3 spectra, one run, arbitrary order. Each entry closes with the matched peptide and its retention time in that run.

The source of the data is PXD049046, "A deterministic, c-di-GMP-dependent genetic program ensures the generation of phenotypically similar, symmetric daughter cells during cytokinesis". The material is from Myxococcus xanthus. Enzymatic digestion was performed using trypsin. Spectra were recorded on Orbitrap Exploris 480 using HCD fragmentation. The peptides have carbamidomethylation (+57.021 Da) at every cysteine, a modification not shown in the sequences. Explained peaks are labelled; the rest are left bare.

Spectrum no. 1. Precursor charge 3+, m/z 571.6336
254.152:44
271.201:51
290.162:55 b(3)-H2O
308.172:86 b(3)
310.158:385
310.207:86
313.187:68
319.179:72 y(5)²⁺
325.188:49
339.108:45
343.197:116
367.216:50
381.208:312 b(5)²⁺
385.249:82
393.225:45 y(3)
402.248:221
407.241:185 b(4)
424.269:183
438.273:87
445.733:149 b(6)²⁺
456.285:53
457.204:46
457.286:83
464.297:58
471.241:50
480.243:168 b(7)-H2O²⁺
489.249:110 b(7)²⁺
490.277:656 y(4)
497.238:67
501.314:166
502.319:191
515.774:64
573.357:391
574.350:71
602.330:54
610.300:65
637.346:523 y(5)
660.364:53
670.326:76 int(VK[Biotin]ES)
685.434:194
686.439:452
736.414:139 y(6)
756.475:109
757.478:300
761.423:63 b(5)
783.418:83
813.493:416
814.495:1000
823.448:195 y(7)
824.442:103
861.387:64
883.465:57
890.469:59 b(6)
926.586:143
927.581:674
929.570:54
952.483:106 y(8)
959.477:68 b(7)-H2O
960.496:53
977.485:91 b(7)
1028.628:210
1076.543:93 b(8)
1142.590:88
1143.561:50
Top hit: HVAVK[Biotin]ESVFPFAR [90%]
tR = 30.5 min

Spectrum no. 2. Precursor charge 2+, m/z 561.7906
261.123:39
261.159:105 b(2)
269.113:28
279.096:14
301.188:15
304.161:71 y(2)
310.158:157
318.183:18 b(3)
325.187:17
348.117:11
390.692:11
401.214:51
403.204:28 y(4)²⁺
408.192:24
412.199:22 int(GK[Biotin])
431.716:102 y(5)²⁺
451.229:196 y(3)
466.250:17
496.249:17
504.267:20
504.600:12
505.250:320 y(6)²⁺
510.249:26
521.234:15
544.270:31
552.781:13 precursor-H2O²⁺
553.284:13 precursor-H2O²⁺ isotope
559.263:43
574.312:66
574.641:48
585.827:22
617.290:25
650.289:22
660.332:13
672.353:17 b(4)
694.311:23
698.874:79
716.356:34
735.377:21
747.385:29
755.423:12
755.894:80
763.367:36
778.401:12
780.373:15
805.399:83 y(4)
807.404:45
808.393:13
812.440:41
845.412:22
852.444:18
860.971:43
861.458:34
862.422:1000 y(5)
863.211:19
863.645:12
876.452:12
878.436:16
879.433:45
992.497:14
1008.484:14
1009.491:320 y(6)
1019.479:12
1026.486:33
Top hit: LFGK[Biotin]FER [90%]
tR = 27.0 min

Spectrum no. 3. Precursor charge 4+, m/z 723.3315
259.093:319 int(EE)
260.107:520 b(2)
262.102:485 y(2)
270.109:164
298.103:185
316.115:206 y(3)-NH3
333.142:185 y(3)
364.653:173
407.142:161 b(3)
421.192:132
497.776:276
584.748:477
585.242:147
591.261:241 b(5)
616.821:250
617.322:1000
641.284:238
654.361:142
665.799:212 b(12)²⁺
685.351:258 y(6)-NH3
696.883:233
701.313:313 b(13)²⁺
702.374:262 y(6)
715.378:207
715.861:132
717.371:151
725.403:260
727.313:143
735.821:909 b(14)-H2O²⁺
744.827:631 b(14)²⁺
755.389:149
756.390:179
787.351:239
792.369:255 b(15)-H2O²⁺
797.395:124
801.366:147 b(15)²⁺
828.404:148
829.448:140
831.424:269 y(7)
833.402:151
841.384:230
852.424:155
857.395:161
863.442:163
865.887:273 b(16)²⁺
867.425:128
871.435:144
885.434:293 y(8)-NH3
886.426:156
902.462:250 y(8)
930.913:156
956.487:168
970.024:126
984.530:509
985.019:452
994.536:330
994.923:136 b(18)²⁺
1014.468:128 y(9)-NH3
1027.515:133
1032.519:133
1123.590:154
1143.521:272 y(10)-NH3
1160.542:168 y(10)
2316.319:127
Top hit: MQM[Oxidation]ALESVDHTAASIEEEAEKIQANE [98%]
tR = 34.1 min